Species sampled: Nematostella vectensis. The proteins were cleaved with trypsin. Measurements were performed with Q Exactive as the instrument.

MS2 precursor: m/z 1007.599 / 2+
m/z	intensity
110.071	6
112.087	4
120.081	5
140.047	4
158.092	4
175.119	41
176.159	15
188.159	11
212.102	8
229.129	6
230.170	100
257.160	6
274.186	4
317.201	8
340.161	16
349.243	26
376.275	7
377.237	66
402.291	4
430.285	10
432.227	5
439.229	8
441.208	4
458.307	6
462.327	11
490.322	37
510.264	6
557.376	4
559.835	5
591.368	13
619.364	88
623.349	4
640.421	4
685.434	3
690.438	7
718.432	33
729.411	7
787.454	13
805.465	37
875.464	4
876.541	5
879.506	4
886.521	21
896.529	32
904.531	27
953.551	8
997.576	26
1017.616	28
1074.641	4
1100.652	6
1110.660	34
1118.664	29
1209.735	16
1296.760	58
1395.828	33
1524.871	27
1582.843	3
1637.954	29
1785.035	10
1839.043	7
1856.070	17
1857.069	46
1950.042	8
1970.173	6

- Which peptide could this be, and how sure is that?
  1. [TMT6plex]-FLEVSVITPNQVAIVR	0.99

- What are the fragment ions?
  immonium R-NH3 at 112.09, immonium F at 120.08, y1-NH3 at 158.09, y1 at 175.12, internal PN at 212.10, whole tag at 230.17, y2-NH3 at 257.16, y2 at 274.19, internal PNQ at 340.16, a1 at 349.24, b1 at 377.24, internal PNQV at 439.23, internal TPNQ at 441.21, y4 at 458.31, a2 at 462.33, b2 at 490.32, internal PNQVA at 510.26, y5 at 557.38, a3 at 591.37, b3 at 619.36, internal PNQVAI at 623.35, y6 at 685.43, a4 at 690.44, b4 at 718.43, b5-H2O at 787.45, b5 at 805.47, a6 at 876.54, y8-NH3 at 879.51, b6-H2O at 886.52, y8 at 896.53, b6 at 904.53, y9 at 997.58, b7 at 1017.62, b8-H2O at 1100.65, y10 at 1110.66, b8 at 1118.66, y11 at 1209.74, y12 at 1296.76, y13 at 1395.83, y14 at 1524.87, y15 at 1637.95

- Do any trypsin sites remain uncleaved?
  Count: 0.

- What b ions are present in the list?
  b1, b2, b3, b4, b5, b6, b7 and b8.

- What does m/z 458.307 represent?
  m/z 458.307 is identified as y4, representing the last 4 residues (AIVR), charge 1+.

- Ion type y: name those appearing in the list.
  y1, y2, y4, y5, y6, y8, y9, y10, y11, y12, y13, y14 and y15.